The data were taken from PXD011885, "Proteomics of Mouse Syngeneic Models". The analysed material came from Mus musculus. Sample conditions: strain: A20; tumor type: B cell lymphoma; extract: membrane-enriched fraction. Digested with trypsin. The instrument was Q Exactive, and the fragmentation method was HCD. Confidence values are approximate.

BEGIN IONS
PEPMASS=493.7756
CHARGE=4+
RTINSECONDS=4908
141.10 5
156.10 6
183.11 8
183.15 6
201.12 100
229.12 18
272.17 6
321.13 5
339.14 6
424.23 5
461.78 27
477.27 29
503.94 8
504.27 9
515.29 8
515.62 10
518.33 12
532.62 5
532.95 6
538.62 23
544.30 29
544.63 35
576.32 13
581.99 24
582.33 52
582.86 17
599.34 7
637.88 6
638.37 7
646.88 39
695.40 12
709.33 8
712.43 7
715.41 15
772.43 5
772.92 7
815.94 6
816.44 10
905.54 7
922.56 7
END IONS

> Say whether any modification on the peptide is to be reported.
Negative.

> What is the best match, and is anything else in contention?
DLISNHEQLPILGNRPR [0.99]

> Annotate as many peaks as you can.
- a2, 201.12
- y11²⁺, 646.88
- y14³⁺ M+1, 544.63
- y12³⁺, 477.27
- y14³⁺, 544.30
- y8²⁺, 461.78
- y15³⁺, 581.99
- b2, 229.12
- y12²⁺, 715.41
- y9²⁺, 518.33
- y6-NH3, 695.40
- y14²⁺ M+1, 816.44
- y13³⁺ M+1, 515.62
- y13³⁺, 515.29
- y8-NH3, 905.54
- y8, 922.56
- y5, 599.34
- y13²⁺ M+1, 772.92
- y6, 712.43
- y11-H2O²⁺, 637.88
- y14²⁺, 815.94
- y2, 272.17
- SNH internal, 339.14
- y13²⁺, 772.43
- SNH-H2O internal, 321.13

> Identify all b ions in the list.
b2.

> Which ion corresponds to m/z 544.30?
It is y14³⁺ at m/z 544.30: the last 14 residues (SNHEQLPILGNRPR), charge 3+.

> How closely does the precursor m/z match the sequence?
m/z (calc) = 493.7735; error = +4.2 ppm.

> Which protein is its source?
H-2 class II histocompatibility antigen gamma chain (Cd74, P04441), residues 6 to 22.